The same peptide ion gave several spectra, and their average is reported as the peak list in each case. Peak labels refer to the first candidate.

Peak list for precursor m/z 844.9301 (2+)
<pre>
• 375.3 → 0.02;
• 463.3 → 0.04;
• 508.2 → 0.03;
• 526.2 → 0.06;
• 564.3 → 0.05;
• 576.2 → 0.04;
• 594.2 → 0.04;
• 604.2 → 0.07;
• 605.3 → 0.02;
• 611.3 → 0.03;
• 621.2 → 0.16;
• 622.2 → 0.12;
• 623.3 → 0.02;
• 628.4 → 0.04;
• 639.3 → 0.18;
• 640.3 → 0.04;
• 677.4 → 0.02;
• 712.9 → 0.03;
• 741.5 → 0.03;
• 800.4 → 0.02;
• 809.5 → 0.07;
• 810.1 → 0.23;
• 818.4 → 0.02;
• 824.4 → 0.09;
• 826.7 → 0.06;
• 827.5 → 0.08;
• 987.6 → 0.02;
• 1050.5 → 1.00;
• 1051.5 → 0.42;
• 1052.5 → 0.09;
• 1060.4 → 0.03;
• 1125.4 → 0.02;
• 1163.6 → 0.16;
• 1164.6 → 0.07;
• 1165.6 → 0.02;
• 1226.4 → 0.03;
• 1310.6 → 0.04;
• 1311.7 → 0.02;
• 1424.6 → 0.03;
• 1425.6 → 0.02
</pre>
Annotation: {"y4": 463.3, "y5": 564.3, "y6": 677.4, "y7": 824.4, "y9": 1050.5, "y10": 1163.6, "y11": 1310.6, "y12": 1424.6, "y12++": 712.9, "b4": 526.2, "b5": 639.3, "b9": 1125.4, "b4-H2O": 508.2, "b5-H2O": 621.2, "a5": 611.3, "b5 13C": 640.3, "y9 13C": 1051.5, "y10 13C": 1164.6, "y11 13C": 1311.7, "y12 13C": 1425.6}
Assignment: TYNFLPEFLTSTQK, probability 99%
PTMs: none
Calculated mass: 1687.8457 Da
Explained intensity: 70%
Protein match: Leukocyte elastase inhibitor A (Serpinb1a, Q4G075)
Organism: Rattus norvegicus
Residues whose order the peaks leave open: T1-Y2, P6-E7, S11-K14

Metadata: Organism of origin: Rattus norvegicus. Spectra were acquired by CID fragmentation. MS2 resolution: low (0.5 m/z tolerance).